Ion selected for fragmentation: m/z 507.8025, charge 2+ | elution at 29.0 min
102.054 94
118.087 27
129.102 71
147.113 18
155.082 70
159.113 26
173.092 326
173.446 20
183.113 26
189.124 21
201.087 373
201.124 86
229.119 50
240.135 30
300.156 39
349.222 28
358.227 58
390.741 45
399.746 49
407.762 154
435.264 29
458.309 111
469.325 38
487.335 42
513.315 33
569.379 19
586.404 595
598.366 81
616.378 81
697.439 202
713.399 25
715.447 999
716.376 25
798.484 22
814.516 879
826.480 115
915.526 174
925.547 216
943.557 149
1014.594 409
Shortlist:
1. AEVEKRLAV - 0.99
Elemental formula: C44H79N13O14 | Bonds covered: 8 of 8 | Taxon: Homo sapiens | Measured neutral mass: 1013.590 Da | Order not shown by the fragments: none
Fragment matches: 102.054: imm. E, 118.087: y1, 173.092: a2, 189.124: y2, 201.087: b2, 201.124: int(EV-CO), 229.119: int(EV), 300.156: b3, 349.222: y6-H2O++, 358.227: y6++, 407.762: y7++, 458.309: y4, 469.325: int(KRLA), 513.315: int(VEKR), 569.379: y5-NH3, 586.404: y5, 697.439: y6-H2O, 713.399: b6, 715.447: y6, 798.484: a7, 814.516: y7, 826.480: b7, 925.547: y8-H2O, 943.557: y8, 1014.594: parent

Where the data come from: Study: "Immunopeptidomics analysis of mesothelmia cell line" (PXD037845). This one is from Homo sapiens. Digestion: none; peptides measured without protease treatment. Instrument: Orbitrap Fusion.